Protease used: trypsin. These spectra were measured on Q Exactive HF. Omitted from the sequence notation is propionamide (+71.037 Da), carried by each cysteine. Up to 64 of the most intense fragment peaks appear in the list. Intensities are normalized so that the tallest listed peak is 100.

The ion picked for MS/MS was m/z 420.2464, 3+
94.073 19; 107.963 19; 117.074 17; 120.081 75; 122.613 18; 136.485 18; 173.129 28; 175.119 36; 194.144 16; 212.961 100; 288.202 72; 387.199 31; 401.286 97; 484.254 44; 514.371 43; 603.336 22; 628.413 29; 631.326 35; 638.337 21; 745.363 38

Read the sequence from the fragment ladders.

Precursor m/z 420.2464 at 3+ works out to 1257.717 Da neutral mass.

y ladder (C-terminus first), start = water + proton (19.018):
y1 175.119: +156.101 = R
y2 288.202: +113.083 = L/I
y3 401.286: +113.084 = L/I
y4 514.371: +113.085 = L/I
y5 628.413: +114.042 = N
Gap from the last y ion to MH+: 630.31 = an open gap

b ladder, read from the N-terminal end, beginning with a proton (1.007):
b 387.199: +386.192 = an open gap
b 484.254: +97.055 = P
b 631.326: +147.072 = F
b 745.363: +114.037 = N

These steps get as far as <386.192>PFNLLLR, leaving the gaps open. L is written for L/I.

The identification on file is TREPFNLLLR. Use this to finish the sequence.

TRE weighs 386.191, for the gap of 386.192.
Whole peptide: calculated 1257.719 Da, measured 1257.717.

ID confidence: confident, 99%
Identified fragments: imm(F) = 120.08 | y1 = 175.12 | y2 = 288.20 | b3 = 387.20 | y3 = 401.29 | b4 = 484.25 | y4 = 514.37 | y5 = 628.41 | b5 = 631.33 | b6 = 745.36